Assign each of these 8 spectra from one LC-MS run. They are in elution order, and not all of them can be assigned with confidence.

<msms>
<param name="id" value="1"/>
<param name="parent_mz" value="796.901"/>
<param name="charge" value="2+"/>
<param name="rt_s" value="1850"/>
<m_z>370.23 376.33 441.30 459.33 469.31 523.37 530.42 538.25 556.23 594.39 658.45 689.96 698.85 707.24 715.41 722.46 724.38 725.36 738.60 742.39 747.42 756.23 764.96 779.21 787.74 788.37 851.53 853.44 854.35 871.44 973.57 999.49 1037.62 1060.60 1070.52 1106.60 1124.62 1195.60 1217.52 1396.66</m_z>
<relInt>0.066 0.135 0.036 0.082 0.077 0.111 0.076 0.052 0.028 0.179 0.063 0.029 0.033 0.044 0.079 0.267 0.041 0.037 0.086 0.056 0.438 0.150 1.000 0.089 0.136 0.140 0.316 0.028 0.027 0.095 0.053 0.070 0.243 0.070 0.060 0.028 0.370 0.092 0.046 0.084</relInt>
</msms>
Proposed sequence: VPSNASWEQAM[Oxidation]K[TMT6plex] (0.99)
Calculated mass: 1591.7867 Da
Share of listed intensity explained: 63%
Peak assignments: 370.23: a4, 376.33: y1, 441.30: a5, 469.31: b5, 523.37: y2, 538.25: b6-H2O, 556.23: b6, 594.39: y3, 689.96: y10-H2O++, 698.85: y10++, 722.46: y4, 724.38: b7-H2O, 738.60: y11-H2O++, 742.39: b7, 747.42: y11++, 787.74: precursor-H2O++, 851.53: y5, 853.44: b8-H2O, 871.44: b8, 999.49: b9, 1037.62: y6, 1070.52: b10, 1106.60: y7-H2O, 1124.62: y7, 1195.60: y8, 1217.52: b11, 1396.66: y10

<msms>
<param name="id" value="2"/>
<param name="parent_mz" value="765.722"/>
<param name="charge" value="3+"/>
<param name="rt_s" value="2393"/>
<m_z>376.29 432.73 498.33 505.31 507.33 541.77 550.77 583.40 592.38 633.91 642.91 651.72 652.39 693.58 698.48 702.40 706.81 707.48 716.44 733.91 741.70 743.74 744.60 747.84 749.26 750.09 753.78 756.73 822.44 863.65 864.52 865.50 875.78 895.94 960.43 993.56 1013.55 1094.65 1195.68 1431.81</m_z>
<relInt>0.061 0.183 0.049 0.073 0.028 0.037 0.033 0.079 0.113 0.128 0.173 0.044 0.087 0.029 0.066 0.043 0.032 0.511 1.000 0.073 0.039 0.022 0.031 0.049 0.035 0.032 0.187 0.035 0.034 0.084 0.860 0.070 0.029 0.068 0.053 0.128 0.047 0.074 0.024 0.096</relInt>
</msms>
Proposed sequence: [TMT6plex]-HSLNSSSASTTEPDFQ[Deamidated]K[TMT6plex] (0.99)
Calculated mass: 2294.1432 Da
Share of listed intensity explained: 79%
Peak assignments: 376.29: y1, 432.73: y5++, 498.33: b8-H2O++, 505.31: y2, 507.33: b8++, 541.77: b9-H2O++, 550.77: b9++, 592.38: b10-H2O++, 642.91: b11-H2O++, 652.39: y3, 707.48: b12-H2O++, 716.44: b12++, 822.44: b14++, 864.52: y5, 865.50: y5 13C, 895.94: b15++, 960.43: b16++, 993.56: y6, 1013.55: b8, 1094.65: y7, 1195.68: y8, 1431.81: b12

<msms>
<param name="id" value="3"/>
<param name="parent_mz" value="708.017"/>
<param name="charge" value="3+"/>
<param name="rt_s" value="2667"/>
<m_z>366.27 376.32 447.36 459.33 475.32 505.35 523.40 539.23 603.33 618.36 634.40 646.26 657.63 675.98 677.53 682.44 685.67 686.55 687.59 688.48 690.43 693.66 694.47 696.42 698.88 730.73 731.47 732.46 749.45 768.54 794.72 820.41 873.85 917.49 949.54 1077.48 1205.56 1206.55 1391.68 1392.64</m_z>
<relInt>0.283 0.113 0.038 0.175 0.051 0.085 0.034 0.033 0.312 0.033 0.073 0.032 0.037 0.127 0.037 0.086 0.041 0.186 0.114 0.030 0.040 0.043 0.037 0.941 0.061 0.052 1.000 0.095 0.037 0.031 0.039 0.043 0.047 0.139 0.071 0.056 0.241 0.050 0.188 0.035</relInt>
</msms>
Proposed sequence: [TMT6plex]-TASESDEQQWPEEK[TMT6plex] (0.99)
Calculated mass: 2121.0268 Da
Share of listed intensity explained: 79%
Peak assignments: 366.27: y4++, 376.32: y1, 459.33: y5++, 475.32: b7++, 505.35: y2, 523.40: y6++, 539.23: b8++, 603.33: b9++, 618.36: b4, 634.40: y3, 696.42: b10++, 731.47: y4, 732.46: y4 13C, 820.41: b6, 873.85: b13++, 917.49: y5, 949.54: b7, 1077.48: b8, 1205.56: b9, 1206.55: b9 13C, 1391.68: b10, 1392.64: b10 13C

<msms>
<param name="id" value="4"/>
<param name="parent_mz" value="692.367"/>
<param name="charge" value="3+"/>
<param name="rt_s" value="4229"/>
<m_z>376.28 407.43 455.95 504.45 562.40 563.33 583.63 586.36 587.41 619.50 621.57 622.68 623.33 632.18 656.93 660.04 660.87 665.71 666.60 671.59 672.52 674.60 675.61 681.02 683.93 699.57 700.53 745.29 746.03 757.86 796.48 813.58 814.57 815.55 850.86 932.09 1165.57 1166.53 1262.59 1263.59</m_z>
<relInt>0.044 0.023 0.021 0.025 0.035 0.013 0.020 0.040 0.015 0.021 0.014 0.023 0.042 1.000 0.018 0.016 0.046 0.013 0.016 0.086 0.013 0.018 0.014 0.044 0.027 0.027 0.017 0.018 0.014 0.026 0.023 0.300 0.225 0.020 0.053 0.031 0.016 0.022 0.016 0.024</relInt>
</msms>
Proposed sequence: K[TMT6plex]VEINPPDDM[Oxidation]EWK[TMT6plex] (0.80); else [TMT6plex]-KVEINPPDDM[Oxidation]EWK[TMT6plex] (0.10)
Peak assignments under the best match: 376.28: y1, 407.43: b5++, 455.95: b6++, 504.45: b7++, 562.40: y2, 563.33: y2 13C, 586.36: b3, 587.41: b3 13C, 619.50: b9++, 632.18: y8++, 671.59: a4, 683.93: b10-H2O++, 699.57: b4, 796.48: b5-NH3, 813.58: b5, 1165.57: y7, 1262.59: y8

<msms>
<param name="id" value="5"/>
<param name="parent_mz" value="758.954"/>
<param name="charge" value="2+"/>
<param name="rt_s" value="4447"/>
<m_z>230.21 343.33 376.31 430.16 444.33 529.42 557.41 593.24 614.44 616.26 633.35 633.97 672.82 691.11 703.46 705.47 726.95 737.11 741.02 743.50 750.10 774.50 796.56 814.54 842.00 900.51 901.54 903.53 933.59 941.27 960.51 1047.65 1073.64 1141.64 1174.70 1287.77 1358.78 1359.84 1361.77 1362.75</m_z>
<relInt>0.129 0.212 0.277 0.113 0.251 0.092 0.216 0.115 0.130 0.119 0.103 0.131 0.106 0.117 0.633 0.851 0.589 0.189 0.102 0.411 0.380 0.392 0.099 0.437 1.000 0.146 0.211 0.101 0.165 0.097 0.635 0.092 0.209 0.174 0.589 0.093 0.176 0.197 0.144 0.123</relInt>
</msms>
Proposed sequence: [TMT6plex]-ITIGQ[Deamidated]APTEK[TMT6plex] (0.99)
Calculated mass: 1515.8914 Da
Share of listed intensity explained: 51%
Peak assignments: 343.33: b1, 376.31: y1, 444.33: b2, 529.42: a3, 557.41: b3, 614.44: b4, 703.46: y4, 743.50: b5, 750.10: precursor-H2O++, 774.50: y5, 796.56: b6-H2O, 814.54: b6, 903.53: y6, 960.51: y7, 1073.64: y8, 1141.64: b9, 1174.70: y9

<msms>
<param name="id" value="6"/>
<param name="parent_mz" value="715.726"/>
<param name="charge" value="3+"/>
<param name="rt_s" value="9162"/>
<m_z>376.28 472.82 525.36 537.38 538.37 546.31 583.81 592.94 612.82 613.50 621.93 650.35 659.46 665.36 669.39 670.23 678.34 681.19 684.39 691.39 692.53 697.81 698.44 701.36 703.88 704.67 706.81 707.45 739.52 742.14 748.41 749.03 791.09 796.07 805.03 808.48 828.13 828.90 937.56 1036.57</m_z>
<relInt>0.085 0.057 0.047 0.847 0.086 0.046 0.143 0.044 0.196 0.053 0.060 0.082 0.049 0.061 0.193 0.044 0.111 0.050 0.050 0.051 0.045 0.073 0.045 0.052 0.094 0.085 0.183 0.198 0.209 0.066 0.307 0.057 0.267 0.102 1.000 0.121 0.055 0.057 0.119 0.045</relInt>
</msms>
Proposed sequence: [TMT6plex]-D[Dehydrated]NHLLGTFDLTGIPPAPR (0.30); else [TMT6plex]-DNHLLGT[Dehydrated]FDLTGIPPAPR (0.05)
Peak assignments under the best match: 537.38: y5, 538.37: y5 13C, 583.81: y11-NH3++ or y11-H2O++, 612.82: b9++, 650.35: y6, 669.39: b10++, 691.39: b4, 707.45: y7, 739.52: b12-H2O++, 748.41: b12++, 796.07: b13-H2O++, 805.03: b13++, 808.48: y8, 937.56: b16++, 1036.57: y10

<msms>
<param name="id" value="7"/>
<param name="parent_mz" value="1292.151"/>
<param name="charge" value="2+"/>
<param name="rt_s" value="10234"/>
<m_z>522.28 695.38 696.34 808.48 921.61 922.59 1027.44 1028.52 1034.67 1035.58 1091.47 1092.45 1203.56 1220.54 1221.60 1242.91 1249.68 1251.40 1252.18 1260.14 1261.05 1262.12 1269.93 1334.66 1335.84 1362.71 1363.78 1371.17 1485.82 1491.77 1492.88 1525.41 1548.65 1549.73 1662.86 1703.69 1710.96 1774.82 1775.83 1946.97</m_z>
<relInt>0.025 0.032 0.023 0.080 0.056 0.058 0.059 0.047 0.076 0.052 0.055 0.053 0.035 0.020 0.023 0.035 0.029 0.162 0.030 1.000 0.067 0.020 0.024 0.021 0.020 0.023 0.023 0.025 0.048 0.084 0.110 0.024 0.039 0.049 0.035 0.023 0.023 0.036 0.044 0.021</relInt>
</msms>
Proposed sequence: [TMT6plex]-SNTYILINTLEPVEEDAEM[Oxidation]R with an M+1 precursor (0.90)
Calculated mass: 2581.2784 Da
Share of listed intensity explained: 26%
Peak assignments: 522.28: y4, 695.38: b4, 808.48: b5, 921.61: b6, 1034.67: b7, 1035.58: b7 13C, 1091.47: y9, 1203.56: y10-NH3, 1220.54: y10, 1249.68: b9, 1362.71: b10, 1363.78: b10 13C, 1491.77: b11, 1548.65: y13, 1774.82: y15, 1775.83: y15 13C

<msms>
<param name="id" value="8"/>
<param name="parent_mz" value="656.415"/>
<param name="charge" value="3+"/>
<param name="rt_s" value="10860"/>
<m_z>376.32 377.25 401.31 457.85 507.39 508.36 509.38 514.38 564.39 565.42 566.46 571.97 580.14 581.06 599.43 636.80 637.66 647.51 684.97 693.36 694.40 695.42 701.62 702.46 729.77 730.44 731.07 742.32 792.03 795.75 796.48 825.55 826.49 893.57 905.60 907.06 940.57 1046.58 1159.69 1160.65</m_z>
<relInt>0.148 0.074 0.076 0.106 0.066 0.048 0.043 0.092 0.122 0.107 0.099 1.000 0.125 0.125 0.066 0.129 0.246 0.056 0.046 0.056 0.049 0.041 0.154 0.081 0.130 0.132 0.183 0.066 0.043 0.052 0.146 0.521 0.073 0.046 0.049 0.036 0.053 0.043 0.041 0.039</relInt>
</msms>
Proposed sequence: [TMT6plex]-K[TMT6plex]LTLIDPETLLPR (0.99)
Calculated mass: 1966.2232 Da
Share of listed intensity explained: 43%
Peak assignments: 401.31: b3++, 457.85: b4++, 514.38: b5++, 571.97: b6++, 599.43: y5, 684.97: b8++, 792.03: b10++, 825.55: y7, 826.49: y7 13C, 940.57: y8

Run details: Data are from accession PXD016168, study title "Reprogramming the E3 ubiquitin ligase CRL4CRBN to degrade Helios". Material from Homo sapiens was analysed. Sample details: run type: fraction series; strain: Jurkat; material: cells; health: T-cell acute lymphoblastic leukemia cell line; time: 4 hours; tmt channels: vehicle (DMSO) x3, ALV1 1 µM, ALV2 1 µM; fraction: 9. Protease: trypsin. The instrument was Orbitrap Fusion Lumos, and the fragmentation method was CID. Fragments were measured at unit resolution, so match them within 0.5 m/z.